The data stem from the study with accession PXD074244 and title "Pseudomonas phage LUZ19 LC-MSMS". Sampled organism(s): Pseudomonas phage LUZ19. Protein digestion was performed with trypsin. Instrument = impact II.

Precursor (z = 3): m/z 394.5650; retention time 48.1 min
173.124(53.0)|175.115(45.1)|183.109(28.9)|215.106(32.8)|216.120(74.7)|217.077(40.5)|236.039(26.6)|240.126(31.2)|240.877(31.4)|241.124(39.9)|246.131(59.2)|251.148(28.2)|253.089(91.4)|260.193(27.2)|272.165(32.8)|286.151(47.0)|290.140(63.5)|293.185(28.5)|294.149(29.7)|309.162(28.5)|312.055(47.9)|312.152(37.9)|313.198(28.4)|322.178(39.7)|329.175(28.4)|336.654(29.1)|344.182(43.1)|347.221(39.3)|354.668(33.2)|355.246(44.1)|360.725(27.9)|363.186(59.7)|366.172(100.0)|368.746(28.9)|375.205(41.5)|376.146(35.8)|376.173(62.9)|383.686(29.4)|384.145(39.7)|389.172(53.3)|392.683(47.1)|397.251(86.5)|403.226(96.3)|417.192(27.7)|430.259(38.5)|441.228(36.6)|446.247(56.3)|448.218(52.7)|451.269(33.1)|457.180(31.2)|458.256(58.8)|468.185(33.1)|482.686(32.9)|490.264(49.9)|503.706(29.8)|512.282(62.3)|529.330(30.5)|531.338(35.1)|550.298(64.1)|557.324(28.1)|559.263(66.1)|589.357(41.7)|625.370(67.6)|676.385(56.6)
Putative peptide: KLSEVLDHLK - 90%
Elemental formula: C53H92N14O16
Theoretical neutral mass: 1180.6816 Da
Precursor mass error: -7.1 ppm
Share of listed intensity explained: 15%
Cleavages seen: 5 of 9
From protein: Internal virion protein (gp37, A9J7C5)
Protein positions: 331-340
Taxon: Pseudomonas phage
Neutral mass: 1180.673 Da
Peaks accounted for: 260.193 y2; 397.251 y3; 512.282 y4; 625.370 y5; 458.256 b4; 557.324 b5; 441.228 b4-NH3; 430.259 a4; 529.330 a5